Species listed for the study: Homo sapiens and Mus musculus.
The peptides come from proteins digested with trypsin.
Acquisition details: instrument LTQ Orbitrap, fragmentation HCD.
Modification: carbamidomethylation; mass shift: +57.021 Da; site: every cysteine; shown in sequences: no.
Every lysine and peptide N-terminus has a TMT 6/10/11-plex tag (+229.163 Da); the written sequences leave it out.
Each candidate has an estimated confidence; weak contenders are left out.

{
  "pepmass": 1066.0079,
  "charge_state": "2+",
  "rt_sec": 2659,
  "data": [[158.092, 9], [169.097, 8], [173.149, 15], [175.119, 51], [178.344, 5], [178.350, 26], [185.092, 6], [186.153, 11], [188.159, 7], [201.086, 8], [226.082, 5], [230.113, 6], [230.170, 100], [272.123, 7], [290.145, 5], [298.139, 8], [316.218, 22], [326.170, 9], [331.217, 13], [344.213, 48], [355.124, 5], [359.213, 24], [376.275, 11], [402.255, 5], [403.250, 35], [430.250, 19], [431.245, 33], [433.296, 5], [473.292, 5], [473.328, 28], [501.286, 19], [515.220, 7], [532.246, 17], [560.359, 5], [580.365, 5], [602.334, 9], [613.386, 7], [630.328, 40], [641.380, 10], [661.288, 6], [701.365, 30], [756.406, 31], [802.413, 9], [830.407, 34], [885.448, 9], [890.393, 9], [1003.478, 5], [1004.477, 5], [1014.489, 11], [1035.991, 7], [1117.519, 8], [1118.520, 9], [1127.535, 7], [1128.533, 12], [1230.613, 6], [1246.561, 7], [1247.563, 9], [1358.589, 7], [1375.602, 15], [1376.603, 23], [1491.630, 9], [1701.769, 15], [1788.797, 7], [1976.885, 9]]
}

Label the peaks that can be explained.
158.092 y(1)-NH3+
175.119 y(1)+
230.170 whole tag
290.145 y(2)+
316.218 a(1)+
326.170 internal PLD
344.213 b(1)+
403.250 a(2)+
431.245 b(2)+
515.220 y(4)-NH3+
532.246 y(4)+
613.386 a(4)+
641.380 b(4)+
661.288 y(5)+
756.406 b(5)+
885.448 b(6)+
890.393 y(7)+
1003.478 y(8)+
1004.477 y(8)+ isotope
1014.489 b(7)+
1117.519 y(9)+
1118.520 y(9)+ isotope
1128.533 b(8)+
1246.561 y(10)+
1247.563 y(10)+ isotope
1358.589 y(11)-NH3+
1375.602 y(11)+
1376.603 y(11)+ isotope

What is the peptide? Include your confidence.
#1 NSPLDEENLTQENQDR | 99%

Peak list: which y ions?
y1, y2, y4, y5, y7, y8, y9, y10 and y11.

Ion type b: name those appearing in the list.
b1, b2, b4, b5, b6, b7 and b8.

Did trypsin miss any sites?
Missed sites: 0.

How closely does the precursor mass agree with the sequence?
A theoretical m/z of 1066.0087 puts the error at -0.7 ppm.